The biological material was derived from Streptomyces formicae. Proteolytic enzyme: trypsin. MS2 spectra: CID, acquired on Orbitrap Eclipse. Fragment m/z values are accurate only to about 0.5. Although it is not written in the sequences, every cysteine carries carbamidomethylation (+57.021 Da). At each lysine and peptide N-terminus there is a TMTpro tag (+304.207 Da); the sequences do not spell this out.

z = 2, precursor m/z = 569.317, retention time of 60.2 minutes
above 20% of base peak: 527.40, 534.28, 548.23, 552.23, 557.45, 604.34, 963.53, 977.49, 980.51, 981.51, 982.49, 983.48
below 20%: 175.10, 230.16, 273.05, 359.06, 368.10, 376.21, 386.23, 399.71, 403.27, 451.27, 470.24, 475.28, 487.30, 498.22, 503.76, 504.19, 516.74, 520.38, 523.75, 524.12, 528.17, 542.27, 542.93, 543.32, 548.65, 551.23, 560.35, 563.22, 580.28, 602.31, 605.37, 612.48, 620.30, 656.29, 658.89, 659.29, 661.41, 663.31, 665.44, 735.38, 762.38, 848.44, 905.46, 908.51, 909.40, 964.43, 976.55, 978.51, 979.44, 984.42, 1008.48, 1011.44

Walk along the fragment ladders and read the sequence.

The precursor at m/z 569.317 with charge 2+ has a neutral mass of 1136.619 Da.

y ions: C-terminus first, starting mass water plus a proton (19.018):
y1 175.10: +156.08 = R
y3 403.27: +228.17 = a gap that fits D + L/I, or E + V, or M + P, or N + N (order open)
y4 534.28: +131.01 = M
y5 663.31: +129.03 = E
y6 762.38: +99.07 = V
Difference between MH+ and the last y ion: 375.25 = A with the terminal +304.21

Starting from a proton (1.007), the b series reads from the N-terminus:
b1 376.21: +375.20 = A with the terminal +304.21
b2 475.28: +99.07 = V
b3 604.34: +129.06 = E
b4 735.38: +131.04 = M
b5 848.44: +113.06 = L/I
b6 963.53: +115.09 = D
From the final b ion to the whole peptide (MH+ minus water): 156.09 = R

The matched peptide is AVEMLDR, calculated mass 1136.618 Da. The ladders do not distinguish L from I.

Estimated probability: 99%
Fragment annotation: y1 at 175.10 | y2-17 at 273.05 | b1 at 376.21 | y3-17 at 386.23 | y3 at 403.27 | b2 at 475.28 | y4 at 534.28 | precursor-18(2+) at 560.35 | b3 at 604.34 | b3+i at 605.37 | y5 at 663.31 | b4 at 735.38 | y6 at 762.38 | b5 at 848.44 | b6 at 963.53 | b6+i at 964.43